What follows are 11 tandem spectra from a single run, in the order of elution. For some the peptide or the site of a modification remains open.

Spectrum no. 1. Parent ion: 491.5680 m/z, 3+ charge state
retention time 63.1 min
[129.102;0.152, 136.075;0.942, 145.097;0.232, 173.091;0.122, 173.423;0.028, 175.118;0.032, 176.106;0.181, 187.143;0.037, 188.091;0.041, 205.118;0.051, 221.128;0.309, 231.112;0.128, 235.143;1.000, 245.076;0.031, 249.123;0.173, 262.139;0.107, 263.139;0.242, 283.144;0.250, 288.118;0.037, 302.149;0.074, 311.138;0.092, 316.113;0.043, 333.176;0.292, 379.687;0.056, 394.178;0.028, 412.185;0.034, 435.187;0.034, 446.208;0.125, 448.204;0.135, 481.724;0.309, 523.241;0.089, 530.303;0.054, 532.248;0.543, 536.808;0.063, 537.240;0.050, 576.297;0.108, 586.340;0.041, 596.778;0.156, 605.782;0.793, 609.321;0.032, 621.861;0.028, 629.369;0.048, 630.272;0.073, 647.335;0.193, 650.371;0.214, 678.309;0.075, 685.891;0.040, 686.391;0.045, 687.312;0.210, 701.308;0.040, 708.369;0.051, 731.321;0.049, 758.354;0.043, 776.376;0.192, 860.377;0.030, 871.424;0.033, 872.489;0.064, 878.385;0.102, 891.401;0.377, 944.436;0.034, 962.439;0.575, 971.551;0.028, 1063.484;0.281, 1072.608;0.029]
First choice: no peptide assigned

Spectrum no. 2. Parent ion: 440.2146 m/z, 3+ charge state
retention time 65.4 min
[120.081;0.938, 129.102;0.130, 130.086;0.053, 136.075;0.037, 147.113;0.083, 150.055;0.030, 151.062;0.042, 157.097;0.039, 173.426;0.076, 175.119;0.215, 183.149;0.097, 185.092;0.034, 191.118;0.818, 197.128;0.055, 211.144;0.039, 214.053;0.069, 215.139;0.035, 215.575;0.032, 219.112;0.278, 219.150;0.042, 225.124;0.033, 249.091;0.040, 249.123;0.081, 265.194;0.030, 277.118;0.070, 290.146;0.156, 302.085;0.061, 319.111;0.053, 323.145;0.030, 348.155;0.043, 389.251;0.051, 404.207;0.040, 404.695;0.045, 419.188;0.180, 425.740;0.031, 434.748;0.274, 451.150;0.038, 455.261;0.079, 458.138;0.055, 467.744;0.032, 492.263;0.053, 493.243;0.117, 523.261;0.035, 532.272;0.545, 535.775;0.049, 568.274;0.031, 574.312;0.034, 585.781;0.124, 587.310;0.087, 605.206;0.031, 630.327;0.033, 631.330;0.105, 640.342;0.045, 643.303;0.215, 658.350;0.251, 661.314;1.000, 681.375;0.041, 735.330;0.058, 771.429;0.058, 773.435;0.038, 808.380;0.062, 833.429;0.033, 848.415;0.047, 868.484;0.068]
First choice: FGQHLC[+58.0055]ENLAK with an M+1 precursor (prob. 0.85)
Peak identities: 147.113 (y_1); 574.312 (y_5); 735.330 (y_6); 848.415 (y_7); 493.243 (y_8 2+); 585.781 (y_10 2+); 129.102 (y_1-H2O); 130.086 (y_1-NH3); 120.081 (immonium F)

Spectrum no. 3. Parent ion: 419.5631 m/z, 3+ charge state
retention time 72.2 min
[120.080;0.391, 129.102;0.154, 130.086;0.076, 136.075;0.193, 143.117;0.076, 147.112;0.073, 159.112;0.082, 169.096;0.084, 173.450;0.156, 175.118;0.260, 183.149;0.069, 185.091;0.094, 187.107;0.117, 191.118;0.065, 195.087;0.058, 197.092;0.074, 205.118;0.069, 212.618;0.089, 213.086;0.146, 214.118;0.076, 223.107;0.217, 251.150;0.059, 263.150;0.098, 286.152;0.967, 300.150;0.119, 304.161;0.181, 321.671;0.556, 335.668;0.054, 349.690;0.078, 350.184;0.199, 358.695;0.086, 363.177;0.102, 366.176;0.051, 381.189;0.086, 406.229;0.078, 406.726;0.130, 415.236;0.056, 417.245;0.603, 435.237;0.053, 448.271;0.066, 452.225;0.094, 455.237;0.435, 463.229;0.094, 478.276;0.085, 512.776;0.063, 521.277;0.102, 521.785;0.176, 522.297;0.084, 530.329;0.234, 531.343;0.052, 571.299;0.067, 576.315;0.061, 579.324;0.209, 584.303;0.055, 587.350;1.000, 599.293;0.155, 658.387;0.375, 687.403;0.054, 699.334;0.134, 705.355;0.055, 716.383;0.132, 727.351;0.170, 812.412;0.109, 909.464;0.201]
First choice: HGK(+58.01)AFAGLLER (prob. 0.75)
Peak identities: 175.118 (y_1); 304.161 (y_2); 417.245 (y_3); 530.329 (y_4); 587.350 (y_5); 658.387 (y_6); 195.087 (b_2); 381.189 (b_3); 452.225 (b_4); 599.293 (b_5); 300.150 (b_5 2+); 335.668 (b_6 2+); 727.351 (b_7); 286.152 (y_2-H2O); 363.177 (b_3-H2O); 571.299 (a_5); 120.080 (immonium F)

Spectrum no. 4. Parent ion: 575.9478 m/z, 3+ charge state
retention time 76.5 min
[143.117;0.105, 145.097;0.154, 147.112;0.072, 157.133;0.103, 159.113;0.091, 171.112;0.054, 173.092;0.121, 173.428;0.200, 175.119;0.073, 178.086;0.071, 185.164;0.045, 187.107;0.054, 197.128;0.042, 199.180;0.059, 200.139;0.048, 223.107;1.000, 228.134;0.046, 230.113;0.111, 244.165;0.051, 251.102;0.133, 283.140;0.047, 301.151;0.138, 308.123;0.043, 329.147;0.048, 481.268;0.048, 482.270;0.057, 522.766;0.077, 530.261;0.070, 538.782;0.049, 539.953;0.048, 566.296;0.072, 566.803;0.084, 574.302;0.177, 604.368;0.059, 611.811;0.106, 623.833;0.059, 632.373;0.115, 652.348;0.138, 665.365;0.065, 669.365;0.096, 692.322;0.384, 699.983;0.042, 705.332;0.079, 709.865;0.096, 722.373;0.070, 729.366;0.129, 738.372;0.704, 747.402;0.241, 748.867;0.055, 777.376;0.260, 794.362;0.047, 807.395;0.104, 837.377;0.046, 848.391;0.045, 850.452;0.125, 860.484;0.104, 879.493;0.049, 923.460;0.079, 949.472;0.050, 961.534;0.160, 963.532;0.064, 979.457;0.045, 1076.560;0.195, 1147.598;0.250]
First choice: SYGN(+0.98)GVADTIDTEVKR (prob. 0.90)
Cleavages seen: 11 of 15
Peak identities: 175.119 (y_1); 632.373 (y_5); 747.402 (y_6); 860.484 (y_7); 961.534 (y_8); 481.268 (y_8 2+); 1076.560 (y_9); 538.782 (y_9 2+); 1147.598 (y_10); 574.302 (y_10 2+); 623.833 (y_11 2+); 652.348 (y_12 2+); 709.865 (y_13 2+); 738.372 (y_14 2+); 251.102 (b_2); 308.123 (b_3); 729.366 (y_14-H2O 2+); 223.107 (a_2); 143.117 (int VA-CO); 171.112 (int VA); 228.134 (int GVA); 329.147 (int GN(+0.98)GV)

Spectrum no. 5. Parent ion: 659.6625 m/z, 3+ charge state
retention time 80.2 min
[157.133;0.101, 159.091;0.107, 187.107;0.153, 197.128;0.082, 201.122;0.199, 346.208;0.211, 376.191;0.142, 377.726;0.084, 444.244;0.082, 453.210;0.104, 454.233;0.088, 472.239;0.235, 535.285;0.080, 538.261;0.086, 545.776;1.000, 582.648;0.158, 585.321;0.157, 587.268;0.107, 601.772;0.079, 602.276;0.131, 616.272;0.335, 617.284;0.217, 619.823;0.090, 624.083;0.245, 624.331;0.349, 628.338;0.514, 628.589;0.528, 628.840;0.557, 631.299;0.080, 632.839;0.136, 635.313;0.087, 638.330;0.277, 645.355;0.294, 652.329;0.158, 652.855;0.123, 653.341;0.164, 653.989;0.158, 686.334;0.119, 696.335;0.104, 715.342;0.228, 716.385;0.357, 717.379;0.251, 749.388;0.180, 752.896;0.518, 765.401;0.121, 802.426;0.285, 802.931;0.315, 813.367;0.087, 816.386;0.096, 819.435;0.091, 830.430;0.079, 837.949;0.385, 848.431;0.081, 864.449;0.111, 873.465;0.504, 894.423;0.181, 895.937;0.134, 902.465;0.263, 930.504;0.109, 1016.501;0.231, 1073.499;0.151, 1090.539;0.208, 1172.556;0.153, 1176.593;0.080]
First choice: K(+58.01)GEDVVM(+15.99)KNWAAIDAGAK (prob. 0.40)
Peak identities: 346.208 (y_4); 645.355 (y_7); 716.385 (y_8); 902.465 (y_9); 1016.501 (y_10); 895.937 (y_17 2+); 587.268 (b_5); 686.334 (b_6); 538.261 (b_9 2+); 631.299 (b_10 2+); 816.386 (b_14 2+); 201.122 (y_2-NH3); 628.338 (y_7-NH3); 472.239 (b_8-H2O 2+); 638.330 (precursor-CH4SO 3+); 653.989 (precursor-NH3 3+); 159.091 (immonium W)

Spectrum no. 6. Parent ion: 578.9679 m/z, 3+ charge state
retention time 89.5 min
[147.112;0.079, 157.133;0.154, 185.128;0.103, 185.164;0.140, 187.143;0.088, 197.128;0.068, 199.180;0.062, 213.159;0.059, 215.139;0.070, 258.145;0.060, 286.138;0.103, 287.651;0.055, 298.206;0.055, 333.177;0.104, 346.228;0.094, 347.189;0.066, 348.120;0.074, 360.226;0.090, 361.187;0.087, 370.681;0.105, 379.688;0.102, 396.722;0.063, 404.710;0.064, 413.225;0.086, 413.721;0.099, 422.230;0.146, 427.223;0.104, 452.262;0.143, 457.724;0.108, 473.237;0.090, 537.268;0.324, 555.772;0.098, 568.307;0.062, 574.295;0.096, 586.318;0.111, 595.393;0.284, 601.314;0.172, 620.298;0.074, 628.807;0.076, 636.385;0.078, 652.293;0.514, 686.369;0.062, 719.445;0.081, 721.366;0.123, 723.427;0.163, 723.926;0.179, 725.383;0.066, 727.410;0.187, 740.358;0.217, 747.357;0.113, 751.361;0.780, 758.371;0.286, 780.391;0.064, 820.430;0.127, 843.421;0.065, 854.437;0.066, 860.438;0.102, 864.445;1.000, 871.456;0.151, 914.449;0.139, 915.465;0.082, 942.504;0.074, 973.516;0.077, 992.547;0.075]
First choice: none found

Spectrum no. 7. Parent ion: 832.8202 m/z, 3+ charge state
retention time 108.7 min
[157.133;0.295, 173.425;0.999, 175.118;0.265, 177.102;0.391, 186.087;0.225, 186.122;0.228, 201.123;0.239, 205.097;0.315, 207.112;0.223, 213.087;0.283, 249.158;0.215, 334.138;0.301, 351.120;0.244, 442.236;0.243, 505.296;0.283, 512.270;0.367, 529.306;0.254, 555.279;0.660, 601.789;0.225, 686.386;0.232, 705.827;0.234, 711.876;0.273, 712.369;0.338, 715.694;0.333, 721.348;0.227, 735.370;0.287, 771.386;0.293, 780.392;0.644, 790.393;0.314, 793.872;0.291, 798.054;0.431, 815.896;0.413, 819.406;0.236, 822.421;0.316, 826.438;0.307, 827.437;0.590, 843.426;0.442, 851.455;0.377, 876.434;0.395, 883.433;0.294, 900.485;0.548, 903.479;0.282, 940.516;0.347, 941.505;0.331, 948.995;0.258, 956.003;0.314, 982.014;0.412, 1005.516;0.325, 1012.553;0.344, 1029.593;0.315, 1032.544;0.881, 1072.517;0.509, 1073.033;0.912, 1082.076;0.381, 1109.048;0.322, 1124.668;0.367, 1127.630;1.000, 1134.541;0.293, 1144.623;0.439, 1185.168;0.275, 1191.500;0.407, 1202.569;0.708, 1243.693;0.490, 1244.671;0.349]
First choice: KITVQNLEVVKVDTDNNLILVK with an M+1 precursor (prob. 0.85)
Cleavages seen: 7 of 21
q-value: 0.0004
Peak identities: 1029.593 (y_9); 1144.623 (y_10); 1243.693 (y_11); 686.386 (y_12 2+); 1127.630 (y_20 2+); 1124.668 (b_10); 956.003 (b_17 2+); 1012.553 (b_18 2+)

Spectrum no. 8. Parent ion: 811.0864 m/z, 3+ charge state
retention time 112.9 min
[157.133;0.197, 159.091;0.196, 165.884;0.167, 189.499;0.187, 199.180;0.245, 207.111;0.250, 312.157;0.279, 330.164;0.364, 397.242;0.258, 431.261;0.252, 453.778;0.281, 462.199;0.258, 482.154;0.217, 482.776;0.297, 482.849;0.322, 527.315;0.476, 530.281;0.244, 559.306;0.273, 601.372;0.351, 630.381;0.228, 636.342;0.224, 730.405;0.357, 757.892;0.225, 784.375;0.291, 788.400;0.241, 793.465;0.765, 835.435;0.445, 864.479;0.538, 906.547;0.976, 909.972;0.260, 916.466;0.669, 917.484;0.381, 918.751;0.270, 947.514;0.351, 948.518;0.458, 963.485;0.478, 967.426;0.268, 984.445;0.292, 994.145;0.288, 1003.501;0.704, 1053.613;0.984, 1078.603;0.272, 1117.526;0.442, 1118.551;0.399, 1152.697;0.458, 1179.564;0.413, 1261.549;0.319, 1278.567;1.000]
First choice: IRPQGAGLLFVC[+58.0055]NSGEEGLGNLK with an M+1 precursor (prob. 0.90)
Peak identities: 431.261 (y_4); 601.372 (y_6); 730.405 (y_7); 916.466 (y_9); 1003.501 (y_10); 1278.567 (y_12); 793.465 (b_8); 397.242 (b_8 2+); 906.547 (b_9); 453.778 (b_9 2+); 1053.613 (b_10); 527.315 (b_10 2+); 1152.697 (b_11); 757.892 (b_14 2+); 1261.549 (y_12-NH3)

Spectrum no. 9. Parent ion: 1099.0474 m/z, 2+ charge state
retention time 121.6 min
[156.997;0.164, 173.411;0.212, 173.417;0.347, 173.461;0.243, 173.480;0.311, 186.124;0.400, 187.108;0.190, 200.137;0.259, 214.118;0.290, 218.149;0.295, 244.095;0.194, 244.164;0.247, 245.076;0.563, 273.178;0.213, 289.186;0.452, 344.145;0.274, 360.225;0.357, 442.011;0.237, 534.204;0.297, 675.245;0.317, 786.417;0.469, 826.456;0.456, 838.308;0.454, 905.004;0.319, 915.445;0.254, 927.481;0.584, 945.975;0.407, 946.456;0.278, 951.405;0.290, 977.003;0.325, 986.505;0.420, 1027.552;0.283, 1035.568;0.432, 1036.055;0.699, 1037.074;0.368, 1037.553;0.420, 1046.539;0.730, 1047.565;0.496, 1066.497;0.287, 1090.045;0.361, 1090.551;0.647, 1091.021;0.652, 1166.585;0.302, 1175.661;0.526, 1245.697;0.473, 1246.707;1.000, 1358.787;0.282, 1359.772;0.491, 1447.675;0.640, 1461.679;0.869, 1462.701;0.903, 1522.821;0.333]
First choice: DEVSDEYIAKETEILTAAAK with an M+1 precursor (prob. 0.90)
Cleavages seen: 8 of 19
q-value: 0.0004
Peak identities: 218.149 (y_2); 289.186 (y_3); 360.225 (y_4); 1245.697 (y_12); 1358.787 (y_13); 245.076 (b_2); 344.145 (b_3); 675.245 (b_6); 838.308 (b_7); 200.137 (y_2-H2O); 1246.707 (y_12 isotope)

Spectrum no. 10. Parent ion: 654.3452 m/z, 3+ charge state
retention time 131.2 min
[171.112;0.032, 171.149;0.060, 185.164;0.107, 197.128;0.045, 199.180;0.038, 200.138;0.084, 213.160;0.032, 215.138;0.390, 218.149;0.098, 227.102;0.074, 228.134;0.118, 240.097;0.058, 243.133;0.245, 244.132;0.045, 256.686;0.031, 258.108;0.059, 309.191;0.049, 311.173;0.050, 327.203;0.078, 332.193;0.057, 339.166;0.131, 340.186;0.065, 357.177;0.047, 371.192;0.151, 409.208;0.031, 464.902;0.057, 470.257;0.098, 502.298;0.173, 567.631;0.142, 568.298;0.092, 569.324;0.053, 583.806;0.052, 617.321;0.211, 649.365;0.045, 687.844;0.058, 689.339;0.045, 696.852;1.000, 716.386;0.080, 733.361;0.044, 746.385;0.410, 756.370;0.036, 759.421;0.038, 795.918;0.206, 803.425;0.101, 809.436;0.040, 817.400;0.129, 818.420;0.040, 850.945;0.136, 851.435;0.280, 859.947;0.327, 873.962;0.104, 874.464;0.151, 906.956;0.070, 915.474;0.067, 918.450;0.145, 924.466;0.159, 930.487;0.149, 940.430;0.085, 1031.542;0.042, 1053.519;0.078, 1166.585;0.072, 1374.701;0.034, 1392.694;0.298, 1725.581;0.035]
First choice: IEQVVPEIIDSVDGLNAK with a sodium ion in place of a proton (+21.982 Da) (unlocalised) (prob. 0.90)
Peak identities: 218.149 (y_2); 332.193 (y_3); 502.298 (y_5); 617.321 (y_6); 716.386 (y_7); 803.425 (y_8); 918.450 (y_9); 1031.542 (y_10); 1392.694 (y_13); 696.852 (y_13 2+); 746.385 (y_14 2+); 795.918 (y_15 2+); 859.947 (y_16 2+); 924.466 (y_17 2+); 243.133 (b_2); 371.192 (b_3); 470.257 (b_4); 569.324 (b_5); 817.400 (b_7); 930.487 (b_8); 200.138 (y_2-H2O); 1374.701 (y_13-H2O); 687.844 (y_13-H2O 2+); 850.945 (y_16-H2O 2+); 851.435 (y_16-NH3 2+); 915.474 (y_17-H2O 2+); 215.138 (a_2); 171.112 (int GL); 197.128 (int VP); 228.134 (int QV); 240.097 (int EQ-H2O); 258.108 (int EQ); 327.203 (int QVV); 339.166 (int EQV-H2O); 357.177 (int EQV)

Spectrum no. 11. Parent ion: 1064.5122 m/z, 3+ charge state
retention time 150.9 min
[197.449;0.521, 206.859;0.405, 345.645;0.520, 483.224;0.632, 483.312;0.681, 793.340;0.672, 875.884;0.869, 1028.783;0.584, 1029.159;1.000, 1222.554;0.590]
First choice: ETAISIIEGGADVIAPMANDASTGIMEAGEEK with an M+1 precursor (prob. 0.60)
Peak identities: 793.340 (y_7); 1222.554 (y_12); 875.884 (y_17 2+)

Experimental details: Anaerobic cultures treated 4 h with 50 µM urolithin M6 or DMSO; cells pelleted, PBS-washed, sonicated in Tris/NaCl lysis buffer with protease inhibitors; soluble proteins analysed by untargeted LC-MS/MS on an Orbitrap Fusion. The sample: material: cell lysate; treatment: vehicle (DMSO); time: 4 h. Digestion protease: trypsin. The spectra were recorded on Orbitrap Fusion.